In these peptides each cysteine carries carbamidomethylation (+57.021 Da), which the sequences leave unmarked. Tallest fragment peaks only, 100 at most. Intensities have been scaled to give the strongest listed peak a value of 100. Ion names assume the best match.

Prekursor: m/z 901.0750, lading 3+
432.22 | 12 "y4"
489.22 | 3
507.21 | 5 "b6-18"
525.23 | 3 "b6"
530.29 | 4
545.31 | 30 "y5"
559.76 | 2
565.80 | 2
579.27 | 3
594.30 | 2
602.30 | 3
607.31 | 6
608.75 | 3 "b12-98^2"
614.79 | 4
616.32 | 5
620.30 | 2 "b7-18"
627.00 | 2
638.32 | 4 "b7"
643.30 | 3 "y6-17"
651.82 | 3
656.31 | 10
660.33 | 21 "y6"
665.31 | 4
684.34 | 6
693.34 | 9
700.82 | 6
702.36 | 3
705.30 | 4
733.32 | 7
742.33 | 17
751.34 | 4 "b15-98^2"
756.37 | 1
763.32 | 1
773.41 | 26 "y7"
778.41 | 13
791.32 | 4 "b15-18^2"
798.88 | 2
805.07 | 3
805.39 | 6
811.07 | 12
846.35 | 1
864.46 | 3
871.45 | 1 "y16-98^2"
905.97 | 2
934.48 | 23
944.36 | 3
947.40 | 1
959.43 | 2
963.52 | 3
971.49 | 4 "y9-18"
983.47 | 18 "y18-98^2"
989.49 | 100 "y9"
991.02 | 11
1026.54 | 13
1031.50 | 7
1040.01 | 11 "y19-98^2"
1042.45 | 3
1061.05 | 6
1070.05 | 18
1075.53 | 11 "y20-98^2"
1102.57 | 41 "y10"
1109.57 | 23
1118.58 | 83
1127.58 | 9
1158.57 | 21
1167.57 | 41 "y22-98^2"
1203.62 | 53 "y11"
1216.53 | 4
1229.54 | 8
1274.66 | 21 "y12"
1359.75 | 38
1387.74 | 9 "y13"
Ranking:
* DGPPSALGS(+79.97)RES(+79.97)LATLSELDLGAER, probability 99%
Mods: phosphorylation on S9 and phosphorylation on S12; Formula: C106H179N31O47P2; Calculated monoisotopic mass: 2700.2045 Da; Precursor mass error: -0.5 ppm; Share of listed intensity explained: 50%; Bonds covered: 11 of 24; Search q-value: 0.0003; Source protein: RAS protein activator like-3 (RASAL3, Q86YV0); Measured neutral mass: 2700.203 Da

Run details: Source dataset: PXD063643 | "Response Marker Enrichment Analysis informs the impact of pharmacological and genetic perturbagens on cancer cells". Taxonomy: Homo sapiens. Sample conditions: strain: P31/FUJ; material: acute myeloid leukaemia cell line cells; health: acute myeloid leukaemia; treatment: cytarabine; dose: 2 µM; time: 24 h; extract: phosphopeptide enrichment (TiO2). The digest was prepared with trypsin. Mass spectrometer used: Q Exactive.